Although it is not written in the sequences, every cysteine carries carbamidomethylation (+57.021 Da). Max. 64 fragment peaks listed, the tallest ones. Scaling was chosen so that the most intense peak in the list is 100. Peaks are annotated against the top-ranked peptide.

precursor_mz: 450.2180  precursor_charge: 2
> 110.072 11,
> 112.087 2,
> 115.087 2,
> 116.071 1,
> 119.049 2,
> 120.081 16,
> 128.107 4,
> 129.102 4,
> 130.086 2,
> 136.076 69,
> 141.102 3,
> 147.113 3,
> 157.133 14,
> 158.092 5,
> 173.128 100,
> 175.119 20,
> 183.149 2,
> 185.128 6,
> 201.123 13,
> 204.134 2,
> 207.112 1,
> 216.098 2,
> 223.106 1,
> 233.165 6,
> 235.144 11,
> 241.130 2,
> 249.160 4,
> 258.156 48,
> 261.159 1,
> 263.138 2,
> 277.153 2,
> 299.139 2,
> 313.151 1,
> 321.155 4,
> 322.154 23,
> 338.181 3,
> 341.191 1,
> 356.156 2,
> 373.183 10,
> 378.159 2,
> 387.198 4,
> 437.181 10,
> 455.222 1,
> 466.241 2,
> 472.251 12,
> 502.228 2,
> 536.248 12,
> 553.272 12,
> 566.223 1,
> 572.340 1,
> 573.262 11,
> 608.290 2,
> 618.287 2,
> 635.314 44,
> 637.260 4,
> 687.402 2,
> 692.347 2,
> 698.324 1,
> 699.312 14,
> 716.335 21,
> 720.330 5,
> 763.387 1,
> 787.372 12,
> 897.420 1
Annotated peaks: R-17 immonium (112.087) | Y immonium (136.076) | y1-17 (158.092) | a2 (173.128) | y1 (175.119) | b2 (201.123) | int(YV-28) (235.144) | int(LY-28) (249.160) | y2-64 (258.156) | int(YV) (263.138) | int(LY) (277.153) | y2 (322.154) | y3-64 (373.183) | y3 (437.181) | y4-64 (472.251) | y4 (536.248) | y5-64 (635.314) | y5 (699.312)
Peptide: SLYVDM[Oxidation]R [secure, 99%]
Mods: oxidation on M6; Chemical formula: C38H62N10O13S; Cleavages seen: 5 of 6; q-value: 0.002; Neutral mass: 898.421 Da; Stretches of unproven order: S1-L2

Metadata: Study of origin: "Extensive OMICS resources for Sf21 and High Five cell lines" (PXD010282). The study's record names Spodoptera frugiperda and Trichoplusia ni. Sample conditions: strain: Sf21; material: cells; extract: tryptic peptides, high pH reversed-phase prefractionated; method: MaxQuant Andromeda peak list, HCD FTMS. Digestion was done with trypsin. Peaks come from MaxQuant's processed lists, in which most multiply charged fragments are given as 1+.